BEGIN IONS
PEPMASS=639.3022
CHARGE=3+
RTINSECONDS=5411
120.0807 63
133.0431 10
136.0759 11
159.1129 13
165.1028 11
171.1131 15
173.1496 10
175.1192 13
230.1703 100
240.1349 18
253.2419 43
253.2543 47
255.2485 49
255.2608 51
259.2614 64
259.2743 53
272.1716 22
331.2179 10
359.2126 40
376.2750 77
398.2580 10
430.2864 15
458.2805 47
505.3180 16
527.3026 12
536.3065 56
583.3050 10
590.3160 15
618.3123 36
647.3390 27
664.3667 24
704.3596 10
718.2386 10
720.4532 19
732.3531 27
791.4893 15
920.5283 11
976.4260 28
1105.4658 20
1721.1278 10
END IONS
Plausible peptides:
1. (+229.16)-EVC(+57.02)NEDEFQC(+57.02)K(+229.16), near certain, 99%
PTMs: a TMT 6/10/11-plex tag on the N-terminus, carbamidomethylation on C3, carbamidomethylation on C10 and a TMT 6/10/11-plex tag on K11
Molecular formula: C74[13C]8H128N18[15N]2O28S2
Mass error: -0.5 ppm
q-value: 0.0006
Neutral mass: 1914.885 Da
Annotation:
- immonium F, 120.0807
- immonium C(cam), 133.0431
- tag ion, 230.1703
- a1, 331.2179
- b1, 359.2126
- y1, 376.2750
- a2, 430.2864
- b2, 458.2805
- y2, 536.3065
- a3, 590.3160
- b3, 618.3123
- y3-NH3, 647.3390
- y3, 664.3667
- a4, 704.3596
- b4, 732.3531
- b6, 976.4260
- b7, 1105.4658

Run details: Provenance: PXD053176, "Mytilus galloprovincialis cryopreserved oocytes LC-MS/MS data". The sample derives from Mytilus galloprovincialis. The sample: material: oocytes; multiplexed conditions: seawater control, DMSO 1.5 M, ethylene glycol 1.5 M, each cryoprotectant with flash freezing or monitored slow freezing; fraction: 2. Protein cleavage by trypsin. Run on LTQ Orbitrap Elite.